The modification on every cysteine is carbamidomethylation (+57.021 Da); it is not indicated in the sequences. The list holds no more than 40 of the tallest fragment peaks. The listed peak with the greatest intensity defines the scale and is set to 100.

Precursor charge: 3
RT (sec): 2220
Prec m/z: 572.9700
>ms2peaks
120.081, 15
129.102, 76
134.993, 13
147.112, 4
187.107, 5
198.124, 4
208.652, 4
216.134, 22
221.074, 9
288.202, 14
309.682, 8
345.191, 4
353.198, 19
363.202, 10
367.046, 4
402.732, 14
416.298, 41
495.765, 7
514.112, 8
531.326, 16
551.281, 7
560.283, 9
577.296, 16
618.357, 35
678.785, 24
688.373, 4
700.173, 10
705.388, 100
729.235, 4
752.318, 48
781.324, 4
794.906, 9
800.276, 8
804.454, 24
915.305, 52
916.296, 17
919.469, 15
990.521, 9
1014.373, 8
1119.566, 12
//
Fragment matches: 705.39 [y6]; 129.10 [y1-H2O]; 416.30 [y3]; 618.36 [y5]; 804.45 [y7]; 216.13 [a2]; 353.20 [y6++]; 531.33 [y4]; 120.08 [F immonium]; 402.73 [y7++]; 363.20 [a3]; 794.91 [y13++]; 309.68 [y5++]; 187.11 [internal VS]; 208.65 [y3++]; 147.11 [y1]
Matches:
* KDFFFIDVSSN(+0.98)LRK (0.99)
Molecular formula: C80H121N19O23 | Monoisotopic mass: 1715.8883 Da | Precursor error: -0.1 ppm | Cleavages seen: 7 of 13 | Protein match: Polycystin family receptor for egg jelly (PKDREJ, Q9NTG1) | Protein positions: 1355-1368 | Species: Homo sapiens | Precursor neutral mass: 1715.888 Da

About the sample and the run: Taxonomy: Homo sapiens. The protein sample was treated with trypsin for digestion. The method of fragmentation was HCD.